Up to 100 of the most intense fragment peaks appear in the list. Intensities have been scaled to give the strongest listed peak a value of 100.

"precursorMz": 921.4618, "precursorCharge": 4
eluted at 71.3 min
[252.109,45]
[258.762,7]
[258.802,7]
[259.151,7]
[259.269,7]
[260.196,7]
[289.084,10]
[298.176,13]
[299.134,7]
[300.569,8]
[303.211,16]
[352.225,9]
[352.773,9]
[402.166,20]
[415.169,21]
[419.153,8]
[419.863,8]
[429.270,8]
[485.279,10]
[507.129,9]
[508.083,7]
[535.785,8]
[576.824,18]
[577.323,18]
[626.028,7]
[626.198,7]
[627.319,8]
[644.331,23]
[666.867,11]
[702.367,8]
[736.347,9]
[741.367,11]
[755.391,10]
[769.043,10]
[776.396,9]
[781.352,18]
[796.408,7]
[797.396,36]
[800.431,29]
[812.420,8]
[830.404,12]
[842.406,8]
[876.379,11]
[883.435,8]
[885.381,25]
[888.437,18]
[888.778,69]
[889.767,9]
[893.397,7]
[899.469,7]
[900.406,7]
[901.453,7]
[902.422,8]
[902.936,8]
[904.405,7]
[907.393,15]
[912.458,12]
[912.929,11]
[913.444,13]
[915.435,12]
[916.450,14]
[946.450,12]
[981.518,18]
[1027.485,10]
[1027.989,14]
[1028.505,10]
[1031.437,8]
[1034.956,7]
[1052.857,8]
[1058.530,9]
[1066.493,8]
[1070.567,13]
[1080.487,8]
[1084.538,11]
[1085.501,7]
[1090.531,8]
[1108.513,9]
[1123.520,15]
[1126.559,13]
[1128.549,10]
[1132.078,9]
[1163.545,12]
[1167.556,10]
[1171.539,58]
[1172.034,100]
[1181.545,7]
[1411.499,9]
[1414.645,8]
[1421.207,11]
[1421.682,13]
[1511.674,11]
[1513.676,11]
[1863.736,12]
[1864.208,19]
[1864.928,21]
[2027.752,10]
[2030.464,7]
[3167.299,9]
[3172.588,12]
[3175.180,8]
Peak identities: 252.109 -> b2, 800.431 -> y7, 415.169 -> b3, 888.437 -> b15-NH3++, 1027.989 -> y19++ isotope, 741.367 -> b6, 666.867 -> y12++, 1421.207 -> y26++, 1167.556 -> b10, 1027.485 -> y19++, 627.319 -> b16+++, 842.406 -> b7, 796.408 -> y15++
Assignment: NHYLNVTPNNLVHIYSPDSGDGSFLKPSQPFPK
Confidence in the match: 90%
Elemental formula: C168H248N44O50; Calculated mass: 3681.8216 Da; Error: -0.9 ppm; Share of listed intensity explained: 15%; Backbone bonds with an ion: 10 of 32; From protein: Homologous recombination OB-fold protein (HROB, Q8N3J3); Species: Homo sapiens; Neutral mass: 3681.818 Da; Stretches of unproven order: N1-H2, L4-V6, P8-N10, L11-I14, Y15-S16, P17-D18, S19-D21, G22-K26, P27-K33

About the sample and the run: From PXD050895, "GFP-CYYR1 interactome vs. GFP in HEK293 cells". The sample originates from Homo sapiens. Sample details: strain: HEK293; material: cell lysate; extract: GFP-Trap affinity pull-down. Proteins were cut into peptides with trypsin. Spectra were acquired by HCD fragmentation; the instrument was Q Exactive HF-X.